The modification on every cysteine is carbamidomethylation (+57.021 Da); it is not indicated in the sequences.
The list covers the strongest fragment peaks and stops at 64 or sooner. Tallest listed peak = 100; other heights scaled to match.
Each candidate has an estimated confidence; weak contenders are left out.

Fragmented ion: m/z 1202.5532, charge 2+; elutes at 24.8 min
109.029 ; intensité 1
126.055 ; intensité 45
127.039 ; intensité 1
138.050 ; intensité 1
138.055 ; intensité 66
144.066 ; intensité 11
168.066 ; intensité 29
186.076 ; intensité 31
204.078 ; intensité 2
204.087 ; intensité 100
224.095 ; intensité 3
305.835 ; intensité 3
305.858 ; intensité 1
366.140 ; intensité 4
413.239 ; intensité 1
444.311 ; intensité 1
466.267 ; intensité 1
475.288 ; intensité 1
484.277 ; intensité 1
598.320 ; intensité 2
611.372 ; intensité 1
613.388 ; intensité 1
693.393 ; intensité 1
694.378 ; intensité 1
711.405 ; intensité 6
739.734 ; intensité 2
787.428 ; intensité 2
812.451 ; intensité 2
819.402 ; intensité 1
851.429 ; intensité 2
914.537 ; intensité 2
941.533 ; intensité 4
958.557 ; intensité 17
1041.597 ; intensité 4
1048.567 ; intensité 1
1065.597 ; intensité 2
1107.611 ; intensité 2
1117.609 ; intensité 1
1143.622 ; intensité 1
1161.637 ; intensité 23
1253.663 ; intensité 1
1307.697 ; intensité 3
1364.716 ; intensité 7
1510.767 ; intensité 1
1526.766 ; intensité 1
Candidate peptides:
* TPLTAN(HexNAc4Hex3Fuc1)ITK isolated at M+1 (0.90)
Modified residues: an N-glycan of composition HexNAc4Hex3Fuc1 on N6
Chemical formula: C98H167N15O53
Theoretical neutral mass: 2402.0834 Da
Matched intensity: 78%
Bonds covered: 5 of 8
Observed mass: 2403.092 Da (M+1 peak)
Order not fixed by the main ion series: T1-T4
Annotation: 204.087 [HexNAc oxonium]; 138.055 [HexNAc fragment oxonium]; 186.076 [HexNAc-H2O oxonium]; 168.066 [HexNAc-2H2O oxonium]; 1161.637 [Y1]; 958.557 [Y0]; 144.066 [HexNAc fragment oxonium]; 1364.716 [Y2]; 711.405 [b7]; 366.140 [HexHexNAc oxonium]; 1307.697 [Y1+Fuc]; 598.320 [b6]; 812.451 [b8]; 693.393 [b7-H2O]; 694.378 [b7-NH3]; 1526.766 [Y3]; 484.277 [b5]; 413.239 [b4]; 475.288 [y4]; 466.267 [b5-H2O]; 1510.767 [Y2+Fuc]

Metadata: Organism: Homo sapiens. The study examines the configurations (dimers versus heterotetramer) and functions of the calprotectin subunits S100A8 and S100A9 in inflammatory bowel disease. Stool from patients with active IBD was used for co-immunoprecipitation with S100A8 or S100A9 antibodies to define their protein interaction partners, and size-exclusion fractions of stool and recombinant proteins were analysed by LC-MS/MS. The proteins had been digested by trypsin. Instrument: Orbitrap Eclipse; fragmentation: HCD.